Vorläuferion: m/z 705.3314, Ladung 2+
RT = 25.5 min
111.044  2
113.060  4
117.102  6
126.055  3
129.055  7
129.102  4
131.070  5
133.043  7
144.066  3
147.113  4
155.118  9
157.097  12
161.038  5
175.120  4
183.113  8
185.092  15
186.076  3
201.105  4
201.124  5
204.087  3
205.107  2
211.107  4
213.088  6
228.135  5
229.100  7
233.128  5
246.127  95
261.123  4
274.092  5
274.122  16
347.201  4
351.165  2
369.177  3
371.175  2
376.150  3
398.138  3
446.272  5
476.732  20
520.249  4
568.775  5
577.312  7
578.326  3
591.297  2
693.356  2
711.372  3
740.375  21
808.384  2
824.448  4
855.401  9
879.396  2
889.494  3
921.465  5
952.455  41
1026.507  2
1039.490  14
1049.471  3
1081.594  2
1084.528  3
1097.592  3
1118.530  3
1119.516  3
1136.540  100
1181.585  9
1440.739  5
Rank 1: C[+57.0215]LPSPDYMVTAR 99%
Calculated monoisotopic mass: 1408.6479 Da; Error: +0.2 ppm; Explained intensity: 72%; Backbone bonds with an ion: 9 of 11; Protein match: Apolipoprotein(a) (LPA, P08519); Location: 1924-1935; Taxon: Homo sapiens
Peak labels:
133.04,a1
157.10,int(PS-CO)
175.12,y1
183.11,int(VT-H2O)
185.09,int(PS)
201.12,int(VT)
213.09,int(PD)
246.13,a2
274.12,b2
347.20,y3
371.18,b3
376.15,int(PDY)
446.27,y4
476.73,y8++
520.25,y9++
568.78,y10++
577.31,y5
740.38,y6
855.40,y7
952.46,y8
1039.49,y9
1118.53,y10-H2O
1119.52,y10-NH3
1136.54,y10

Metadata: Organism(s): Homo sapiens. Spectra were acquired by HCD fragmentation.